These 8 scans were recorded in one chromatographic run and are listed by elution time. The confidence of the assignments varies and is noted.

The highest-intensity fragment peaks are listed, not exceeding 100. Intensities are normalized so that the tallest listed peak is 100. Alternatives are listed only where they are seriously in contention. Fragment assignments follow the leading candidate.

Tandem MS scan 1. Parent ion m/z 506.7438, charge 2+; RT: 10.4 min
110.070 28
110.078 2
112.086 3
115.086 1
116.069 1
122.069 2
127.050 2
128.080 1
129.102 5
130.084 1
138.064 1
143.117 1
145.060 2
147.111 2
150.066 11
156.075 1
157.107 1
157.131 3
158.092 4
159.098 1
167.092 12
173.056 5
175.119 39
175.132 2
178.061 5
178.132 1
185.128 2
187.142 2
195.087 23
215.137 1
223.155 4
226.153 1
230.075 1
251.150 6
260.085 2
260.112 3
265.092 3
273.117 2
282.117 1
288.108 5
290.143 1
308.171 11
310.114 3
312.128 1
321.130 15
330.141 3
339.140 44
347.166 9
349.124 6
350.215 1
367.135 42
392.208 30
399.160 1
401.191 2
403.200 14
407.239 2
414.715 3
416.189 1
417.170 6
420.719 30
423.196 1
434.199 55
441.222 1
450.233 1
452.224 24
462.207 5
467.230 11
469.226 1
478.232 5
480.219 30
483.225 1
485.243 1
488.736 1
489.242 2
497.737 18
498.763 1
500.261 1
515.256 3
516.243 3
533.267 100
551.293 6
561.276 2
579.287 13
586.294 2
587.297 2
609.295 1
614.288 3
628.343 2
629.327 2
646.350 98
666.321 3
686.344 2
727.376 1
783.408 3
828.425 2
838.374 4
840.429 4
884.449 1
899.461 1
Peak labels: 175.119 (y1 +R); 290.143 (y2 +D); 347.166 (y3 +G); 434.199 (y4 +S); 533.267 (y5 +V); 646.350 (y6 +L); 783.408 (y7 +H); 392.208 (y7^2+); 840.429 (y8 +G); 420.719 (y8^2+); 478.232 (y9^2+ +D); 173.056 (b2 +GD); 230.075 (b3 +G); 367.135 (b4 +H); 480.219 (b5 +L); 579.287 (b6 +V); 666.321 (b7 +S); 838.374 (b9 +GD); 157.107 (y1-H2O); 158.092 (y1-NH3); 273.117 (y2-NH3); 330.141 (y3-NH3); 416.189 (y4-H2O); 417.170 (y4-NH3); 515.256 (y5-H2O); 516.243 (y5-NH3); 628.343 (y6-H2O); 629.327 (y6-NH3); 469.226 (y9-H2O^2+); 349.124 (b4-H2O); 462.207 (b5-H2O); 561.276 (b6-H2O); 145.060 (a2); 339.140 (a4); 452.224 (a5); 551.293 (a6); 497.737 (precursor-H2O^2+); 167.092 (internal-GH-CO); 195.087 (internal-GH); 223.155 (internal-HL-CO); 251.150 (internal-HL); 260.085 (internal-SGD); 308.171 (internal-GHL); 310.114 (internal-DGH); 407.239 (internal-GHLV); 423.196 (internal-DGHL); 110.070 (Imm-H); 112.086 (Imm-R-NH3)
Best candidate: GDGHLVSGDR
ID confidence: 99%
Calculated monoisotopic mass: 1011.4734 Da | Explained intensity: 84% | Bond coverage: 9 of 9 | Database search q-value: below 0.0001

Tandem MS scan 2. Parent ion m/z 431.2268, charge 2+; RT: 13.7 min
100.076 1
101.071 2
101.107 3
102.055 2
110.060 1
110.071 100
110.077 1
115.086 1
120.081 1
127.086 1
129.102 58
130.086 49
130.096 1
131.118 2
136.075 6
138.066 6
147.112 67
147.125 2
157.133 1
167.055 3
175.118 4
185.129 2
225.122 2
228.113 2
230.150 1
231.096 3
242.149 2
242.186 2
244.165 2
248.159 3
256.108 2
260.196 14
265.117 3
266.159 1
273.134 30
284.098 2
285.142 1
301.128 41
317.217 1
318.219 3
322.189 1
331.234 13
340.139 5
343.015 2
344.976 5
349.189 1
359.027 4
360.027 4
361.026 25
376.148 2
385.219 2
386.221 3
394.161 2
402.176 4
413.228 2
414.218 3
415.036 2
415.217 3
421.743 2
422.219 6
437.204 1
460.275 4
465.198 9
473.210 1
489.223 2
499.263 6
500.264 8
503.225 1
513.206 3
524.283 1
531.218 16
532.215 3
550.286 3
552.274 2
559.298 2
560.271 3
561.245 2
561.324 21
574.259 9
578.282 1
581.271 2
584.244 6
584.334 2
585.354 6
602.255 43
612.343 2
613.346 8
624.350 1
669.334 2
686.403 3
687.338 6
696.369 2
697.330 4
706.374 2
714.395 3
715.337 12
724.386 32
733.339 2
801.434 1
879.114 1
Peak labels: 147.112 (y1 +K); 260.196 (y2 +L); 331.234 (y3 +A); 460.275 (y4 +E); 561.324 (y5 +T); 724.386 (y6 +Y); 301.128 (b2 +HY); 402.176 (b3 +T); 531.218 (b4 +E); 602.255 (b5 +A); 715.337 (b6 +L); 129.102 (y1-H2O); 130.086 (y1-NH3); 242.186 (y2-H2O); 706.374 (y6-H2O); 513.206 (b4-H2O); 584.244 (b5-H2O); 697.330 (b6-H2O); 273.134 (a2); 503.225 (a4); 574.259 (a5); 422.219 (precursor-H2O^2+); 157.133 (internal-AL-CO); 185.129 (internal-AL); 231.096 (internal-TE); 265.117 (internal-YT); 376.148 (internal-YTE-H2O); 394.161 (internal-YTE); 415.217 (internal-TEAL); 465.198 (internal-YTEA); 101.107 (Imm-K); 102.055 (Imm-E); 110.071 (Imm-H); 136.075 (Imm-Y)
Best candidate: HYTEALK
ID confidence: 99%
Calculated monoisotopic mass: 860.4392 Da | Explained intensity: 75% | Bond coverage: 6 of 6 | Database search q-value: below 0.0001 | Taxon: Marchantia polymorpha

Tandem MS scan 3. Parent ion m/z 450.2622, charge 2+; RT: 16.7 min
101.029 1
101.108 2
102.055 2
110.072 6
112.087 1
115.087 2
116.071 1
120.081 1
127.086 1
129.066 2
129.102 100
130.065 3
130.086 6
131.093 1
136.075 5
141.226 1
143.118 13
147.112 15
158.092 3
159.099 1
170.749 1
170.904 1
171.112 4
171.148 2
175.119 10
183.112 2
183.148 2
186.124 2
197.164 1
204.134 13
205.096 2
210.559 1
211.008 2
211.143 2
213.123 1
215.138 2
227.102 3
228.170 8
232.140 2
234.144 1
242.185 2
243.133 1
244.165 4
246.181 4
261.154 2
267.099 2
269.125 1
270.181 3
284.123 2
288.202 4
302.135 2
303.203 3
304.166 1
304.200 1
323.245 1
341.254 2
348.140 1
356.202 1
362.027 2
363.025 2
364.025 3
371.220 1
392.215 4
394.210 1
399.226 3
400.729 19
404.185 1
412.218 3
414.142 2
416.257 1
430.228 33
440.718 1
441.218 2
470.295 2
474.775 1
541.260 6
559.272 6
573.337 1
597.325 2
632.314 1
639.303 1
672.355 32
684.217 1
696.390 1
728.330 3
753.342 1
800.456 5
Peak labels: 147.112 (y1 +K); 204.134 (y2 +G); 430.228 (y4 +PE); 559.272 (y5 +E); 672.355 (y6 +L); 800.456 (y7 +K); 400.729 (y7^2+); 228.170 (b2 +VK); 341.254 (b3 +L); 470.295 (b4 +E); 696.390 (b6 +PE); 129.102 (y1-H2O); 130.086 (y1-NH3); 186.124 (y2-H2O); 412.218 (y4-H2O); 541.260 (y5-H2O); 392.215 (y7-NH3^2+); 211.143 (b2-NH3); 323.245 (b3-H2O); 284.123 (internal-PEG); 101.108 (Imm-K); 102.055 (Imm-E)
Best candidate: VKLEPEGK
ID confidence: 99%
Calculated monoisotopic mass: 898.5124 Da | Explained intensity: 66% | Bond coverage: 6 of 7 | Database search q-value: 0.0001

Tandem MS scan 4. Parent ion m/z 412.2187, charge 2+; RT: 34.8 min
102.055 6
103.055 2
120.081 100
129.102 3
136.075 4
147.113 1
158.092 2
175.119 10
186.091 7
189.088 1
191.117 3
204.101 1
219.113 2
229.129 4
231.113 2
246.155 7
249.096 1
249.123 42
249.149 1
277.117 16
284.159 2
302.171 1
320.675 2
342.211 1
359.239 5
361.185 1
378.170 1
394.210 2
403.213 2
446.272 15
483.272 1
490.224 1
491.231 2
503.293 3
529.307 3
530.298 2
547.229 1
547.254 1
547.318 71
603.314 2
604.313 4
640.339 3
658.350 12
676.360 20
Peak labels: 175.119 (y1 +R); 246.155 (y2 +A); 359.239 (y3 +I); 446.272 (y4 +S); 547.318 (y5 +T); 676.360 (y6 +E); 277.117 (b2 +FE); 158.092 (y1-NH3); 229.129 (y2-NH3); 342.211 (y3-NH3); 529.307 (y5-H2O); 658.350 (y6-H2O); 249.123 (a2); 403.213 (precursor-H2O^2+); 189.088 (internal-TS); 284.159 (internal-TSI-H2O); 302.171 (internal-TSI); 102.055 (Imm-E); 120.081 (Imm-F)
Best candidate: FETSIAR
ID confidence: 99%
Calculated monoisotopic mass: 822.4236 Da | Explained intensity: 86% | Bond coverage: 6 of 6 | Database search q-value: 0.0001 | Taxon: Marchantia polymorpha

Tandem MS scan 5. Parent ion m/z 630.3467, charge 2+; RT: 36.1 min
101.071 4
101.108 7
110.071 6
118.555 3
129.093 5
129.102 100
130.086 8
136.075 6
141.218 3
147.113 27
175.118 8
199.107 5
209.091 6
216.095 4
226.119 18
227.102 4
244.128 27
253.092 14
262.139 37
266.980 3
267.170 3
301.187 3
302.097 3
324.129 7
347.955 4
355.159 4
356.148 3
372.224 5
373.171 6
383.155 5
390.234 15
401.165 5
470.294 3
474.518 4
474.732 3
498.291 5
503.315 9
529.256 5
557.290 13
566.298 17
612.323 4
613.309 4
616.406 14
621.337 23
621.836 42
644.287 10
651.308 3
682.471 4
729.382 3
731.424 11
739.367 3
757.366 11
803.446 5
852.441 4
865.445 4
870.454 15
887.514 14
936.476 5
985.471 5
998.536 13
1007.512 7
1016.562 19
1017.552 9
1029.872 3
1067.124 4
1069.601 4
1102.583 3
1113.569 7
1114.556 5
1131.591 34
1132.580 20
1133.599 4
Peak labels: 147.113 (y1 +K); 262.139 (y2 +D); 390.234 (y3 +K); 503.315 (y4 +L); 616.406 (y5 +L); 731.424 (y6 +D); 887.514 (y8 +GV); 1016.562 (y9 +E); 1131.591 (y10 +D); 566.298 (y10^2+); 244.128 (b2 +KD); 373.171 (b3 +E); 529.256 (b5 +GV); 644.287 (b6 +D); 757.366 (b7 +L); 870.454 (b8 +L); 998.536 (b9 +K); 1113.569 (b10 +D); 557.290 (b10^2+); 129.102 (y1-H2O); 130.086 (y1-NH3); 372.224 (y3-H2O); 1114.556 (y10-NH3); 226.119 (b2-H2O); 227.102 (b2-NH3); 355.159 (b3-H2O); 356.148 (b3-NH3); 739.367 (b7-H2O); 852.441 (b8-H2O); 101.108 (a1); 621.337 (precursor-H2O^2+); 621.836 (precursor-NH3^2+); 302.097 (internal-DEG); 401.165 (internal-DEGV); 470.294 (internal-DLLK)
Best candidate: KDEGVDLLKDK
ID confidence: 99%
Calculated monoisotopic mass: 1258.6769 Da | Explained intensity: 74% | Bond coverage: 9 of 10 | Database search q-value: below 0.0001

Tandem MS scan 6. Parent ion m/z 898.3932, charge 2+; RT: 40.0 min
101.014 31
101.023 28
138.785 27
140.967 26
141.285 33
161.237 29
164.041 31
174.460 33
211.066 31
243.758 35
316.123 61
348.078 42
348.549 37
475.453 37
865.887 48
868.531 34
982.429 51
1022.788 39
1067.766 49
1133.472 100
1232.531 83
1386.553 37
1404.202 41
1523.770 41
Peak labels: 1133.472 (y10); 1232.531 (y11 +V); 316.123 (b3 +SNN)
Best candidate: SNNFTVSSM[Oxidation]HGDMPQK
ID confidence: 30%
Alternative assignments: SNNFTVSSMHGDM[Oxidation]PQK [30%]

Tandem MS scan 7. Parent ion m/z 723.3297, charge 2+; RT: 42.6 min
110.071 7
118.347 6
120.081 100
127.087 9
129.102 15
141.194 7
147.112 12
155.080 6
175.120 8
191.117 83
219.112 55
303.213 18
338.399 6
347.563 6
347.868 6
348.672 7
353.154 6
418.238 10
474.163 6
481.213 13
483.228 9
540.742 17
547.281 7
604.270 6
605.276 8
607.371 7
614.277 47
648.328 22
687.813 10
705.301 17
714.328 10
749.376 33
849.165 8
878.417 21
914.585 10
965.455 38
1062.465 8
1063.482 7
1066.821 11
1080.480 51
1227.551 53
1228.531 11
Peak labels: 147.112 (y1 +K); 303.213 (y2 +R); 418.238 (y3 +D); 547.281 (y4 +E); 648.328 (y5 +T); 749.376 (y6 +T); 878.417 (y7 +E); 965.455 (y8 +S); 483.228 (y8^2+); 1080.480 (y9 +D); 540.742 (y9^2+); 1227.551 (y10 +F); 614.277 (y10^2+); 687.813 (y11^2+ +F); 219.112 (b2 +AF); 481.213 (b4 +FD); 129.102 (y1-H2O); 1062.465 (y9-H2O); 605.276 (y10-H2O^2+); 191.117 (a2); 714.328 (precursor-H2O^2+); 120.081 (Imm-F)
Best candidate: AFFDSETTEDRK
ID confidence: 99%
Calculated monoisotopic mass: 1444.6470 Da | Explained intensity: 80% | Bond coverage: 11 of 11 | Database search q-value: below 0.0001 | Taxon: Marchantia polymorpha

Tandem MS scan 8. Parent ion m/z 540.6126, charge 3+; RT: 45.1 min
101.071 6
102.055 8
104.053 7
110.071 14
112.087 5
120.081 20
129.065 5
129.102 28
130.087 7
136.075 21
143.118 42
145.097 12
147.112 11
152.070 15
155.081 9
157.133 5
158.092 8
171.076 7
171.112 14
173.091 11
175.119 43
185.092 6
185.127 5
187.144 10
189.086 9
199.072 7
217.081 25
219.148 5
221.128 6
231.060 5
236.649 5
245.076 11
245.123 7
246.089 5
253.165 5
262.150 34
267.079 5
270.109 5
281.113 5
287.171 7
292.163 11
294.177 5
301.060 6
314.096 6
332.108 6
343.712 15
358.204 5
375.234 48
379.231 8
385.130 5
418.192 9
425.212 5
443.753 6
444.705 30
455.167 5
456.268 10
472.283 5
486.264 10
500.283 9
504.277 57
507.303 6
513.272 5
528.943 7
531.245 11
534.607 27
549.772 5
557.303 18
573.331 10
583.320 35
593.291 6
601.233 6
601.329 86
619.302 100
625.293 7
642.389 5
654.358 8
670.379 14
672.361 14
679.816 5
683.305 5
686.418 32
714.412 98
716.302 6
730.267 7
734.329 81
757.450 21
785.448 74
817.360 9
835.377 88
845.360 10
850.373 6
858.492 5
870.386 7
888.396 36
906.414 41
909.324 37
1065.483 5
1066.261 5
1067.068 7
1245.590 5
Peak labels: 175.119 (y1 +R); 262.150 (y2 +S); 375.234 (y3 +I); 504.277 (y4 +E); 619.302 (y5 +D); 734.329 (y6 +D); 835.377 (y7 +T); 418.192 (y7^2+); 906.414 (y8 +A); 500.283 (b4); 601.329 (b5 +T); 714.412 (b6 +L); 785.448 (b7 +A); 443.753 (b8^2+ +T); 1245.590 (b11 +DDE); 158.092 (y1-NH3); 245.123 (y2-NH3); 358.204 (y3-NH3); 486.264 (y4-H2O); 817.360 (y7-H2O); 888.396 (y8-H2O); 444.705 (y8-H2O^2+); 253.165 (b2-NH3); 583.320 (b5-H2O); 292.163 (b5-H2O^2+); 549.772 (b10-H2O^2+); 472.283 (a4); 573.331 (a5); 686.418 (a6); 757.450 (a7); 534.607 (precursor-H2O^3+); 145.097 (internal-AT-CO); 155.081 (internal-AT-H2O); 157.133 (internal-LA-CO); 173.091 (internal-AT); 185.127 (internal-LA); 189.086 (internal-TD-CO); 199.072 (internal-TD-H2O); 217.081 (internal-TD); 231.060 (internal-DD); 245.076 (internal-DE); 314.096 (internal-TDD-H2O); 332.108 (internal-TDD); 102.055 (Imm-E); 112.087 (Imm-R-NH3)
Best candidate: LRETTLATDDEISR
ID confidence: 99%
Calculated monoisotopic mass: 1618.8162 Da | Explained intensity: 69% | Bond coverage: 10 of 13 | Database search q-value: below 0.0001

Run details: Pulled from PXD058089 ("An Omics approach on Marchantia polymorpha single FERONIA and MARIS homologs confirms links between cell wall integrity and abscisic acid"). The specimen is from Marchantia polymorpha. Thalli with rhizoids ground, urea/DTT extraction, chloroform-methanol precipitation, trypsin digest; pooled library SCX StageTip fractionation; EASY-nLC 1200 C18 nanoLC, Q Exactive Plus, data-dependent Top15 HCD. The sample: run type: fraction series; material: thallus with rhizoids; pooled conditions: Tak-1, Tak-2, Mpfer-1, Mpmri-1; extract: strong cation exchange fractionation; fraction: SCX fraction 8. Peptides were generated by digestion with trypsin. Instrument used: Q Exactive Plus. Fragmentation used: HCD.